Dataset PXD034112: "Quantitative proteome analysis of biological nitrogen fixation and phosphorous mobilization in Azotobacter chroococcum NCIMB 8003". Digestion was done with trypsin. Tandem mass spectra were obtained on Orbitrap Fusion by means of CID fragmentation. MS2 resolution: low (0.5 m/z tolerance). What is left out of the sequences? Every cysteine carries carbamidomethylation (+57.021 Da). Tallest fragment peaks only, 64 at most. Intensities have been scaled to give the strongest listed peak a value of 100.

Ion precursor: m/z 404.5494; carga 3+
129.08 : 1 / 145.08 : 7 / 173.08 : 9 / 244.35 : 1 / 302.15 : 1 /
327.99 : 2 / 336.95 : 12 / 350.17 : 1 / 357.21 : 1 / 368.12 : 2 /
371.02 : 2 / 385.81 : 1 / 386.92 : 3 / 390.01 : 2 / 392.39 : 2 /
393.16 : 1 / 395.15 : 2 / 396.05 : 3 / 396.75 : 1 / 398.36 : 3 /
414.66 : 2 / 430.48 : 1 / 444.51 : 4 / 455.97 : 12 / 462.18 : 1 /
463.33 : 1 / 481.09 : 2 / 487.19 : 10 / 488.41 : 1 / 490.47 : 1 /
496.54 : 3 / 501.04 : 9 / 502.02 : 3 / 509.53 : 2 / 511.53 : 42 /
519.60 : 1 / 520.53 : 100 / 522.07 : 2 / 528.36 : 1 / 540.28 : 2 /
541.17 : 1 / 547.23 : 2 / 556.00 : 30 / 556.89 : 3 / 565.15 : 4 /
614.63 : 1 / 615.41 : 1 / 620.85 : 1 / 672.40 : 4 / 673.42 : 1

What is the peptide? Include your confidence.
1. TAETHPLTWR (98%)

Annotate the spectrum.
145.08,a2
173.08,b2
336.95,y5²⁺
371.02,y9³⁺
455.97,y7²⁺
511.53,y8-H2O²⁺
520.53,y8²⁺
540.28,b5
541.17,b5 isotope
556.00,y9²⁺
672.40,y5
673.42,y5 isotope

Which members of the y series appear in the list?
y5, y7, y8 and y9.

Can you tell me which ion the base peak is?
m/z 520.53 is y8²⁺: the last 8 residues (ETHPLTWR), charge 2+.

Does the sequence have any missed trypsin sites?
There are none.

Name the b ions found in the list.
b2 and b5.